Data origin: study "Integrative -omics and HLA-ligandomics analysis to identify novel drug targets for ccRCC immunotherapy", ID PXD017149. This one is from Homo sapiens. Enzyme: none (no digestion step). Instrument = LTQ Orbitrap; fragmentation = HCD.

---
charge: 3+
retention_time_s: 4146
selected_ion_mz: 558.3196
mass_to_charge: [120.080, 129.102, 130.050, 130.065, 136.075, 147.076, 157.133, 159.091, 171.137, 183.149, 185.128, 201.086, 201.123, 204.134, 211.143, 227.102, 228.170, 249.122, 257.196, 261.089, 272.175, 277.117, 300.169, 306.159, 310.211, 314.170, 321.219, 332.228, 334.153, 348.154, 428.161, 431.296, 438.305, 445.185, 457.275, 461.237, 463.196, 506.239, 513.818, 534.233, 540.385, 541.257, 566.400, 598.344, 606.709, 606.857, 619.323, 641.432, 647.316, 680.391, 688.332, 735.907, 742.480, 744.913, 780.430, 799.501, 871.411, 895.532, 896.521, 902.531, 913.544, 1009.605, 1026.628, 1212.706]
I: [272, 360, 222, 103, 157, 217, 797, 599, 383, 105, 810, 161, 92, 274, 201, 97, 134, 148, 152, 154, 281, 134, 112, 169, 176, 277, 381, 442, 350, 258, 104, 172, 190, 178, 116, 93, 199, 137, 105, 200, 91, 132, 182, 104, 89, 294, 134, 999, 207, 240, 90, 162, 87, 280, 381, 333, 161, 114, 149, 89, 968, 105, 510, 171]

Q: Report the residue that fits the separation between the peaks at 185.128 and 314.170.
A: The two peaks differ by 129.042; this matches glutamate (E), residue mass 129.043.

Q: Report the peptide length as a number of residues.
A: Length: 15 residues.

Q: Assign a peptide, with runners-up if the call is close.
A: IAEFWINGTPLVKKG
Est. probability: 99%

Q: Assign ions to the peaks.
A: immonium F 120.080, a2 157.133, immonium W 159.091, PL-CO internal 183.149, b2 185.128, AE internal 201.086, y2 204.134, PL internal 211.143, VK internal 228.170, EF-CO internal 249.122, KK internal 257.196, WI-CO internal 272.175, EF internal 277.117, WI internal 300.169, FW-CO internal 306.159, PLV internal 310.211, b3 314.170, y6++ 321.219, y3 332.228, FW internal 334.153, AEF internal 348.154, y4 431.296, PLVK internal 438.305, EFW-H2O internal 445.185, y9++ 457.275, b4 461.237, EFW internal 463.196, y10++ 513.818, AEFW internal 534.233, PLVKK internal 566.400, y11-NH3++ 598.344, y11++ 606.857, a5 619.323, y6 641.432, b5 647.316, y12++ 680.391, y13-H2O++ 735.907, y7 742.480, y13++ 744.913, y14++ 780.430, y8 799.501, y9-H2O 895.532, y9-NH3 896.521, y9 913.544, y10-NH3 1009.605, y10 1026.628, y11 1212.706